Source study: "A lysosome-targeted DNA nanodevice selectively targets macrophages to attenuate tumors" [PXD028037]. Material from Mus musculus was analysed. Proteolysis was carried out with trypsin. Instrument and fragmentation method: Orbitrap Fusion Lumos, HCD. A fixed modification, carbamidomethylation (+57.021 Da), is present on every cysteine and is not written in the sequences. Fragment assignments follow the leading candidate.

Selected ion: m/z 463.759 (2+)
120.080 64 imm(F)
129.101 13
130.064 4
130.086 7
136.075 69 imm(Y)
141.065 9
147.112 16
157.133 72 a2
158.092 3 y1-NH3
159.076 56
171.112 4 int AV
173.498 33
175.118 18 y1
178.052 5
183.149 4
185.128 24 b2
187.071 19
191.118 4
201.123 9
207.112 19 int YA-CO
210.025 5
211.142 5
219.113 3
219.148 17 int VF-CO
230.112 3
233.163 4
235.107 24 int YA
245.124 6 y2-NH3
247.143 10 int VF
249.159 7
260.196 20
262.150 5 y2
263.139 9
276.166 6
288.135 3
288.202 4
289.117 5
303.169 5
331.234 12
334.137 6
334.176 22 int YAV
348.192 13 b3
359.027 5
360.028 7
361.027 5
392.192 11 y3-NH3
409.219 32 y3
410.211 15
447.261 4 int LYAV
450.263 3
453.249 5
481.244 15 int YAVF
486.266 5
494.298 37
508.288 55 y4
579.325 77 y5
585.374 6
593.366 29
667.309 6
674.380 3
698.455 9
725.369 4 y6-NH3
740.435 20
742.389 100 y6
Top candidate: ALYAVFSR, 99%
Calculated mass: 925.5022 Da
Cleavages seen: 6 of 7
From protein: Plexin-B2 (Plxnb2, B2RXS4)
Neutral mass: 925.503 Da
Order taken from the database: A1-L2
Another precursor seems to contribute: DAFVYAIK (2+), giving y1 147.112; b2 187.071; y2 260.196; y3 331.234; b3 334.137; y4 494.298; y5 593.366; b6 667.309; y6 740.435